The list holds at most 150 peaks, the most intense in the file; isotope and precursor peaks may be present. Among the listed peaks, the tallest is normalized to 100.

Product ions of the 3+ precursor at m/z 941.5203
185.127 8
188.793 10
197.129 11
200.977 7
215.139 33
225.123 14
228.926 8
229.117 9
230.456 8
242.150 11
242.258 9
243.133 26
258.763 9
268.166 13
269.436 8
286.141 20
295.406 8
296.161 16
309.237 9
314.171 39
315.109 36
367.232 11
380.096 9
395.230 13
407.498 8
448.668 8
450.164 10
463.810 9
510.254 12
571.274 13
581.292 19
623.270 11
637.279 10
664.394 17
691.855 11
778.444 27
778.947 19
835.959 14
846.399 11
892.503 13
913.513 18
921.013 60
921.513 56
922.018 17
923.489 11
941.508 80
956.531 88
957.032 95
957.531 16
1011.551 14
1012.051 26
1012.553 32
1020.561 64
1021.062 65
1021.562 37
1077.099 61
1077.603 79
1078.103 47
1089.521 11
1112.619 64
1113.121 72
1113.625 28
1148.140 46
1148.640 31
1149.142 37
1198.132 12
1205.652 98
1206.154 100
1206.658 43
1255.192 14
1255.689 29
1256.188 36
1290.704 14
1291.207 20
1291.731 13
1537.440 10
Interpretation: ELAVDAALQAGLDVEQITRVTVQNIR
Assignment confidence: secure, 99%
Other contenders: n/a
Modifications: none
Formula: C121H208N36O41
Theoretical neutral mass: 2821.5298 Da
Precursor mass error: +3.3 ppm
Share of listed intensity explained: 81%
Cleavages seen: 13 of 25
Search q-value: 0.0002
Source protein: Nuclear pore complex protein Nup107 (Nup107, Q9V466)
Taxon: Drosophila melanogaster
Precursor neutral mass: 2821.539 Da
Matched peaks:
664.394  y11^2
778.444  y13^2
835.959  y14^2
892.503  y15^2
921.013  y16^2
956.531  y17^2
1020.561  y18^2
1077.099  y19^2
1112.619  y20^2
1148.140  y21^2
1205.652  y22^2
1255.192  y23^2
1290.704  y24^2
243.133  b2
314.171  b3
1011.551  y18-18^2
1012.051  y18-17^2
225.123  b2-18
296.161  b3-18
395.230  b4-18
510.254  b5-18
581.292  b6-18
215.139  a2
185.127  internal-LA
229.117  internal-LD
242.150  internal-LQ
286.141  internal-AVD
778.947  y13^2 iso1
921.513  y16^2 iso1
922.018  y16^2 iso2
957.032  y17^2 iso1
957.531  y17^2 iso2
1012.553  y18-17^2 iso1
1021.062  y18^2 iso1
1021.562  y18^2 iso2
1077.603  y19^2 iso1
1078.103  y19^2 iso2
1113.121  y20^2 iso1
1113.625  y20^2 iso2
1148.640  y21^2 iso1
1149.142  y21^2 iso2
1206.154  y22^2 iso1
1206.658  y22^2 iso2
1255.689  y23^2 iso1
1256.188  y23^2 iso2
1291.207  y24^2 iso1

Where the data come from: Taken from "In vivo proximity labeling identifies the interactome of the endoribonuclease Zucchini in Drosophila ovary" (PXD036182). Sample source (organism): Drosophila melanogaster. Sample conditions: material: ovary; extract: streptavidin-enriched biotinylated peptides. The proteins were cleaved with trypsin. Instrument used: Orbitrap Eclipse. Fragmentation used: HCD.